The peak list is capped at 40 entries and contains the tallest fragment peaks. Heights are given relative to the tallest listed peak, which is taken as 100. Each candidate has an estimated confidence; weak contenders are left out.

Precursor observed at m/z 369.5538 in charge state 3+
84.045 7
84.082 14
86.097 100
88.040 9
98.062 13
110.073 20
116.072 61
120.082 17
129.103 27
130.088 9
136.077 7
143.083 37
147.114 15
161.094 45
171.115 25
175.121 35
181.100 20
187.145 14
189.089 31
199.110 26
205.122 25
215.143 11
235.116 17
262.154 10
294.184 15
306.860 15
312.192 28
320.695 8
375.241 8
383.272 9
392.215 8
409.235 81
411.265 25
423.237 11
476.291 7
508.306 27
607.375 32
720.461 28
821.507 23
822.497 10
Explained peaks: 86.097: immonium L/I, 409.235: y3+, 161.094: a2+, 175.121: y1+, 607.375: y5+, 189.089: b2+, 720.461: y6+, 508.306: y4+, 199.110: int(TP), 205.122: y3++, 171.115: int(TP-CO), 411.265: int(PTLV), 821.507: y7+, 181.100: int(TP-H2O), 110.073: immonium H, 306.860: y8+++, 187.145: int(TL-CO), 215.143: int(TL)
Possible identities: {"STPTLVVPHR": "99%"}
Modified residues: none
Elemental formula: C49H83N15O14
Precursor mass error: +13.7 ppm
Share of listed intensity explained: 63%
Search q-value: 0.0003
Stretches of unproven order: S1-T2, P8-H9

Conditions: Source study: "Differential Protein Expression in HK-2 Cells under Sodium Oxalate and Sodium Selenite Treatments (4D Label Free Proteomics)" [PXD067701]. Biological source: Homo sapiens. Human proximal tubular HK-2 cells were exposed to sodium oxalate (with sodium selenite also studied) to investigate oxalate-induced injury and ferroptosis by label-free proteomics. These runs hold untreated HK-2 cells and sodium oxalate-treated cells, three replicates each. Experimental condition: strain: HK-2; material: cells; treatment: sodium oxalate. The digesting enzyme was trypsin. How were the spectra acquired? On Q Exactive, using HCD.